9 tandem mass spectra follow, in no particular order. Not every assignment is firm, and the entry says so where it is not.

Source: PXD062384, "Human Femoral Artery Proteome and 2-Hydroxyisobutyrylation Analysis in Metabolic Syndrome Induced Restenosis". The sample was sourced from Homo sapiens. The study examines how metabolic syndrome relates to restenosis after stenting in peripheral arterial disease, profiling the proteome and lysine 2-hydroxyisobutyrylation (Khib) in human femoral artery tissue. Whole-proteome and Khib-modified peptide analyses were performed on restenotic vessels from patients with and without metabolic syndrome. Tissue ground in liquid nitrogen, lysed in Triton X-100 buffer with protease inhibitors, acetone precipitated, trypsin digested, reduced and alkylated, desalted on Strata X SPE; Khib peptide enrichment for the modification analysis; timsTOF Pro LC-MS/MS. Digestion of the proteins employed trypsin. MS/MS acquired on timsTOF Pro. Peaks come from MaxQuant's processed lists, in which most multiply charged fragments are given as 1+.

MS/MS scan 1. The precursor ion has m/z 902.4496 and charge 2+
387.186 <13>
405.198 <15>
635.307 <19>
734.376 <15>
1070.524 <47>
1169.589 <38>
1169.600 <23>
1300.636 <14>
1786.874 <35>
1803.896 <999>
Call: RGSIGENQVEVMVEEK [probable, 90%]
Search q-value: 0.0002
Order not fixed by the main ion series: R1-E10, E14-K16
Assignments: y3-H2O 387.186, y3 405.198, y5 635.307, y6 734.376, b10 1070.524, b11 1169.589, b12 1300.636, precursor 1803.896

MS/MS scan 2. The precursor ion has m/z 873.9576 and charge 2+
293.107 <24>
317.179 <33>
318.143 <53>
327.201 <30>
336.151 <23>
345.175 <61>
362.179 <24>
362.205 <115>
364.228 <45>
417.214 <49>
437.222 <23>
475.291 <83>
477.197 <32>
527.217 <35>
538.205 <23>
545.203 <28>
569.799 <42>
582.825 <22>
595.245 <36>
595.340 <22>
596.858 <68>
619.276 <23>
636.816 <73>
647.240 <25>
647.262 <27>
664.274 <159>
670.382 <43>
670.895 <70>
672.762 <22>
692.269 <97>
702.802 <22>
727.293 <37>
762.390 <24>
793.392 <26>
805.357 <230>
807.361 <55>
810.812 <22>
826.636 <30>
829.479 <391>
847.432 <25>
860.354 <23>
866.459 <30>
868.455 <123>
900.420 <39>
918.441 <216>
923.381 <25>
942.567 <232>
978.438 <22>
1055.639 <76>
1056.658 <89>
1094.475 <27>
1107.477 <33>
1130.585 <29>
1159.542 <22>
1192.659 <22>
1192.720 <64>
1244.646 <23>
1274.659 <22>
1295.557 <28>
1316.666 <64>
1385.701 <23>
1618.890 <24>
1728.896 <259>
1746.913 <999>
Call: EYDFHLLPSGIINTK [confident, 99%]
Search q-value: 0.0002
Order not fixed by the main ion series: E1-Y2, P8-G10, N13-K15
Assignments: b2 293.107, y3-NH3 345.175, y3 362.205, y4 475.291, y11^2 596.858, b11^2 636.816, a5 664.274, y12^2 670.382, b5 692.269, b6 805.357, y8 829.479, b7-H2O 900.420, b7 918.441, y9 942.567, y10 1055.639, b10 1159.542, y11 1192.720, b12 1385.701, precursor 1746.913

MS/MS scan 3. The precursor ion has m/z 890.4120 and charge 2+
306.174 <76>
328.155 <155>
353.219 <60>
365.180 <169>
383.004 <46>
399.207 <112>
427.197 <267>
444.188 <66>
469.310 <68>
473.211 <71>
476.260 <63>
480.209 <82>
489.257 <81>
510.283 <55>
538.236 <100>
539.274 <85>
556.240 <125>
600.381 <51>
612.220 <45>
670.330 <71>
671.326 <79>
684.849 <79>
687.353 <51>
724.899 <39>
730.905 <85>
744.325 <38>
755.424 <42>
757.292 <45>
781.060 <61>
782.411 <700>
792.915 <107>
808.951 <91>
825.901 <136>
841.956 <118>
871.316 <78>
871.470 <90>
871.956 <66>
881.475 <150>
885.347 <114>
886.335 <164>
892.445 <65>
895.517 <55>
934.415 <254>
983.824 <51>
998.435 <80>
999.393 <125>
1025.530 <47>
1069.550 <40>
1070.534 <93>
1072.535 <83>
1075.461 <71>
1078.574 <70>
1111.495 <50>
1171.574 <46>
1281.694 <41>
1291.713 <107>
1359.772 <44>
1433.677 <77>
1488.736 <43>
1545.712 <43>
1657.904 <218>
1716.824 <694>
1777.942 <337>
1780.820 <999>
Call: M(+15.99)EEGHGLDLTYITER [possible, 60%]
Assignments: y6 782.411, b8 885.347, b9 998.435

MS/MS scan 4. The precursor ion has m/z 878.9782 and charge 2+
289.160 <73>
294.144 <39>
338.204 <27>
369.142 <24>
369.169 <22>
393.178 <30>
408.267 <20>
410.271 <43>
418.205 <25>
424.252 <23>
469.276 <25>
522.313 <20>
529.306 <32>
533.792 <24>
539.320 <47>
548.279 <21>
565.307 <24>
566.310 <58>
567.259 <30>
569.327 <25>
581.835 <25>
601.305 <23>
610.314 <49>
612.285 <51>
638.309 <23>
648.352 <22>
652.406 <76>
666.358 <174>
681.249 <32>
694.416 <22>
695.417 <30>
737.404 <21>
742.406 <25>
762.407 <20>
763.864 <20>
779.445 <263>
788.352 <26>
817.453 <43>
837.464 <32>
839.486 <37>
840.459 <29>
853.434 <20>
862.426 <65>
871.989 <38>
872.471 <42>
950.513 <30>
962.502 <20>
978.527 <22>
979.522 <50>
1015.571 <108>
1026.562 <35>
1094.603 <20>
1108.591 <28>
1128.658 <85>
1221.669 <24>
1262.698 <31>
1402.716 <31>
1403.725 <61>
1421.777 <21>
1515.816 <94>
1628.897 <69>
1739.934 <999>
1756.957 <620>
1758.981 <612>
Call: QLLNC(+57.02)LHVITLYNR [confident, 99%]
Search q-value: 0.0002
Order not fixed by the main ion series: H7-V8, L11-Y12, N13-R14
Assignments: y2 289.160, b3-NH3 338.204, b4 469.276, y4-NH3 548.279, y4 565.307, b5-NH3 612.285, y5-H2O 648.352, y5 666.358, b6 742.406, y6-NH3 762.407, y6 779.445, b7-NH3 862.426, b8 978.527, y8 1015.571, y9 1128.658, y11 1402.716, y12 1515.816, y13 1628.897, precursor 1756.957

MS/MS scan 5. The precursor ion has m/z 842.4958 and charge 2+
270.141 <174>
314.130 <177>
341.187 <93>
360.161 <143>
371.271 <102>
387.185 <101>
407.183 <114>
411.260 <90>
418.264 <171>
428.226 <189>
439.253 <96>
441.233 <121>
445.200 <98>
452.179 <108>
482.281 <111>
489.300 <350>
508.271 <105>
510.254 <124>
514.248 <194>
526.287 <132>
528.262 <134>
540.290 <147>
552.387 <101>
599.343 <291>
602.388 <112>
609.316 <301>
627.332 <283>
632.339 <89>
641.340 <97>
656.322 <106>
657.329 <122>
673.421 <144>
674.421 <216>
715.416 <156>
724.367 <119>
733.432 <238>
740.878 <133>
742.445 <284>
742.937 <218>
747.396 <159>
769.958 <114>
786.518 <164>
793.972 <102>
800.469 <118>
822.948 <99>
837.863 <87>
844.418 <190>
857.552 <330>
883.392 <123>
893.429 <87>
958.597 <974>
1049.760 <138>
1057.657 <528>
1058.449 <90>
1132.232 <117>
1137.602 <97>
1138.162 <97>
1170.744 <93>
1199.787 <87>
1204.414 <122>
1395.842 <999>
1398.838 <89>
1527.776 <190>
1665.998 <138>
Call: ESPLSLGLRLLSRSR [possible, 60%]
Assignments: b3 314.130, b5 514.248, b6-H2O 609.316, b6 627.332, y9 1057.657, y10 1170.744

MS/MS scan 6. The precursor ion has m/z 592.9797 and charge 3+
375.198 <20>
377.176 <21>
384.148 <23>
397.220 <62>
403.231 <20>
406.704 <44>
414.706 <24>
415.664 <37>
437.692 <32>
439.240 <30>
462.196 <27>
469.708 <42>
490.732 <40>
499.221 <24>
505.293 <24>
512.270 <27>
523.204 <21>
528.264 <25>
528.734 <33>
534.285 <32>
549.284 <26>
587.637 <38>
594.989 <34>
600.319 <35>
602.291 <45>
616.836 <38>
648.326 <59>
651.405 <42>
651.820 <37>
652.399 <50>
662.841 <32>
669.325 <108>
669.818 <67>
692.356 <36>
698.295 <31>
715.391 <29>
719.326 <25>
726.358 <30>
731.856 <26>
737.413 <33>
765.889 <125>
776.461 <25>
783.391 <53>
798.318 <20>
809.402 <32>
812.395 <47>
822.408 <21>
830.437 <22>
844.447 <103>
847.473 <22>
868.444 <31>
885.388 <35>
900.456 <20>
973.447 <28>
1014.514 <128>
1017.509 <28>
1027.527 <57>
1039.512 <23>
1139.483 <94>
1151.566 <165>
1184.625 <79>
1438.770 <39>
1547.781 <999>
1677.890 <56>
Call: TKPLWHNYFLC(+57.02)GLK [probable, 90%]
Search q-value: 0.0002
Order not fixed by the main ion series: T1-K2, P3-L4, F9-K14
Assignments: b7^2 439.240, PLWH internal 534.285, PLWHN internal 648.326, y10^2 669.325, y6 737.413, y12-NH3^2 765.889, y7 900.456, y8 1014.514, y9 1151.566, y12 1547.781

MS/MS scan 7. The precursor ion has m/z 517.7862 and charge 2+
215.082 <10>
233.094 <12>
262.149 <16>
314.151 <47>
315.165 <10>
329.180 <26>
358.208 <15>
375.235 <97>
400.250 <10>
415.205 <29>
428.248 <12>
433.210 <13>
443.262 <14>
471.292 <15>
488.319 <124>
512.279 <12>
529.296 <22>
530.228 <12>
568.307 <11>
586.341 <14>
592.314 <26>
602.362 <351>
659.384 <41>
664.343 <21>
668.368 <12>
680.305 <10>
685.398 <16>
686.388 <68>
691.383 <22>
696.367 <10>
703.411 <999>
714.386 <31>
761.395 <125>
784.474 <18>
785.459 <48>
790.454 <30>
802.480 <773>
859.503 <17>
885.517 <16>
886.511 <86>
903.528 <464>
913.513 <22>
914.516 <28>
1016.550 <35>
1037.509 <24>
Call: MTVTNLLSR [confident, 99%]
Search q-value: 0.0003
Order not fixed by the main ion series: S8-R9
Assignments: b2-H2O 215.082, b2 233.094, y2 262.149, b3-H2O 314.151, VTN internal 315.165, TNL internal 329.180, y3-NH3 358.208, y3 375.235, b4-H2O 415.205, VTNL internal 428.248, b4 433.210, y8-H2O^2 443.262, y4-NH3 471.292, y4 488.319, b5-NH3 530.228, y5 602.362, y6-H2O 685.398, y6-NH3 686.388, y6 703.411, y7-H2O 784.474, y7-NH3 785.459, y7 802.480, y8-H2O 885.517, y8-NH3 886.511, y8 903.528

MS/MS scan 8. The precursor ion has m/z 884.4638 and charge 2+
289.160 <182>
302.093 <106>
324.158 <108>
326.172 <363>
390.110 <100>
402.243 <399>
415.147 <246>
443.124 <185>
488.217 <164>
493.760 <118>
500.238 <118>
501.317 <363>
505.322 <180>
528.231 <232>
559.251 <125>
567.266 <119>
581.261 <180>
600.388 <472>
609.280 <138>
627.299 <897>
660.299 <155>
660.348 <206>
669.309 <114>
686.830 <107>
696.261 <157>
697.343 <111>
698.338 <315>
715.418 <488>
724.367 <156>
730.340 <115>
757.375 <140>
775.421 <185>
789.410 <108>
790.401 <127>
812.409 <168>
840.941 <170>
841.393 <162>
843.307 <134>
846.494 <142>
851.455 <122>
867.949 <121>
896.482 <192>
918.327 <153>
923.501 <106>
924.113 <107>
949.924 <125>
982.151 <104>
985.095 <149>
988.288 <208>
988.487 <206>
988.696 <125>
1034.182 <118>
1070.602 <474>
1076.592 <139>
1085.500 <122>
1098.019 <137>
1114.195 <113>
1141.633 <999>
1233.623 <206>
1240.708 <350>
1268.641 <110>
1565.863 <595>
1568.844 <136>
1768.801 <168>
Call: SDPDLVAQNIDVVLNR [confident, 99%]
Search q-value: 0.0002
Order not fixed by the main ion series: P3-D4, Q8-I10, N15-R16
Assignments: y2 289.160, PDL internal 326.172, y3 402.243, b4 415.147, a5 500.238, y4 501.317, b5 528.231, y5 600.388, b6-H2O 609.280, b6 627.299, b7 698.338, y6 715.418, y15^2 840.941, y9 1070.602, y10 1141.633, y11 1240.708, y14 1565.863

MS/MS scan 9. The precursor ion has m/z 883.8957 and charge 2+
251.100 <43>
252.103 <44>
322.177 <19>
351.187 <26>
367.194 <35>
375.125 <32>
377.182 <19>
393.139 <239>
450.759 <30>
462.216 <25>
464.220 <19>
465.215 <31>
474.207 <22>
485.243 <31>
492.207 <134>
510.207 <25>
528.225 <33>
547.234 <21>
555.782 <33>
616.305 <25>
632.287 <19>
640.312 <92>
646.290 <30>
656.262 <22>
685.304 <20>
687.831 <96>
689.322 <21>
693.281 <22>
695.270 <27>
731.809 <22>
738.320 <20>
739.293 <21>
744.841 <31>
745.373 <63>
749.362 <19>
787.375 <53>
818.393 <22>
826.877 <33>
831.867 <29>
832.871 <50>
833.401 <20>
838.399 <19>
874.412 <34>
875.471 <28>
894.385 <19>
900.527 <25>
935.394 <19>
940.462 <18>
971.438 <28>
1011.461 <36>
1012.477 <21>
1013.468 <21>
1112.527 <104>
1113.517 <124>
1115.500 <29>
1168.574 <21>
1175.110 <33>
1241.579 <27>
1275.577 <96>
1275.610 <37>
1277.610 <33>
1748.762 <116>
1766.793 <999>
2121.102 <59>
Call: DYNVYTHSFLC(+57.02)YGK [confident, 99%]
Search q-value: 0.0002
Order not fixed by the main ion series: D1-Y2, L10-C11, Y12-K14
Assignments: a2 251.100, y3 367.194, b3-H2O 375.125, YNV internal 377.182, b3 393.139, b4-H2O 474.207, b4 492.207, y4-NH3 510.207, y5 640.312, y11^2 687.831, b6-H2O 738.320, b6-NH3 739.293, y12^2 744.841, y6 787.375, y7 874.412, y8 1011.461, y9 1112.527, y10 1275.577